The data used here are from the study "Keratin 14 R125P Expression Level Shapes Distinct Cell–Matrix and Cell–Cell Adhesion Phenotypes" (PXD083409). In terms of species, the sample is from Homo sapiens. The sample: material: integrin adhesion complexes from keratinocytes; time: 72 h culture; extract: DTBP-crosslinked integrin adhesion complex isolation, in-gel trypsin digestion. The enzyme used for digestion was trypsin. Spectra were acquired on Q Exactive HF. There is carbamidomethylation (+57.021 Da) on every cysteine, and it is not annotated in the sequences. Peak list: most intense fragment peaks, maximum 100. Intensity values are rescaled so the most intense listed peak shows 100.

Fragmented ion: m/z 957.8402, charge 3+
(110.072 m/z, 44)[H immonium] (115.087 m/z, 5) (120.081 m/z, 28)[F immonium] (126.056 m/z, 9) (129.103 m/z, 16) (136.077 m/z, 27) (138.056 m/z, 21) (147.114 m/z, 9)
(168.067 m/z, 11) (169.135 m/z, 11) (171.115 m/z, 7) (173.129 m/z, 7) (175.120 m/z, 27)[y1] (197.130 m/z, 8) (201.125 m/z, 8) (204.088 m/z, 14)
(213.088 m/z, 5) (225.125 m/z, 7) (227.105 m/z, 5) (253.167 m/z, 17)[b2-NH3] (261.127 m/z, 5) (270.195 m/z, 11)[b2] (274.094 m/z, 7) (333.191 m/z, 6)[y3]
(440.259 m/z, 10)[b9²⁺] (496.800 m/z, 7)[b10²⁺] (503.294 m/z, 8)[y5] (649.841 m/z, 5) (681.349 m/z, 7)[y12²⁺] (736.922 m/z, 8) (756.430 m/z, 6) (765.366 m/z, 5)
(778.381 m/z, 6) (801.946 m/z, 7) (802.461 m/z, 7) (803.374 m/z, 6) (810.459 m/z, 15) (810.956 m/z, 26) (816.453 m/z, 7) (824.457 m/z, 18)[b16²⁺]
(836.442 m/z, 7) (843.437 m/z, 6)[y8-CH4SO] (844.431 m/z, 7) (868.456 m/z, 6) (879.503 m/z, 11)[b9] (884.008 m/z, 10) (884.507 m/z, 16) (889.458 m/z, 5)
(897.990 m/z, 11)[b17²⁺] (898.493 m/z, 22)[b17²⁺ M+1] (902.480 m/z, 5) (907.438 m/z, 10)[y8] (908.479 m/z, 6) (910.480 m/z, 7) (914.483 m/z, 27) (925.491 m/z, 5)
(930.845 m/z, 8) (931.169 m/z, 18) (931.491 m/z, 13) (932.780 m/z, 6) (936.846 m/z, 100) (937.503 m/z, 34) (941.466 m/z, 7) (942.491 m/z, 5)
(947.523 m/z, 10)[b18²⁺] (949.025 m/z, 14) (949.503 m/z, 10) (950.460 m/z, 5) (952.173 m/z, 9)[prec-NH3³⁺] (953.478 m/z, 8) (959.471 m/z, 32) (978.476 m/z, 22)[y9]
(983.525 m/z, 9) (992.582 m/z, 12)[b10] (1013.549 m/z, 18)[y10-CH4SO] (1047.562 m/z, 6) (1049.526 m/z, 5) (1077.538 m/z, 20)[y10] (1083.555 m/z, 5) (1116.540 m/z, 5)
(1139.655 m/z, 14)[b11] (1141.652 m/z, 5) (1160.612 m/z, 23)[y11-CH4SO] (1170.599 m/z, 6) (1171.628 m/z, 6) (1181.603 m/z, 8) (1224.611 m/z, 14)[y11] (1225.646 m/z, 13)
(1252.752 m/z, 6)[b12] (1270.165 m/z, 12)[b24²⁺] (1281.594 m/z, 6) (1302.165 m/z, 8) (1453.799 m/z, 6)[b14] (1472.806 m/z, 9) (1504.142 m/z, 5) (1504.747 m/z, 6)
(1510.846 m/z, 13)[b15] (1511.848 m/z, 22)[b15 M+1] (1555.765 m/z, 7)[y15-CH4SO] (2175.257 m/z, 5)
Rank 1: LRPGSPSLALFLSNGHFVAQM(+15.99)EGLGTR - 0.99
Mods: oxidation on M21
Elemental formula: C127H203N37O37S
Monoisotopic mass: 2870.4861 Da
Share of listed intensity explained: 37%
From protein: Laminin subunit alpha-5 (LAMA5, O15230)
Species: Homo sapiens
Neutral mass: 2870.499 Da
Residues whose order the peaks leave open: L1-R2, P3-A9, S13-N14, Q20-E22, G23-L24, G25-T26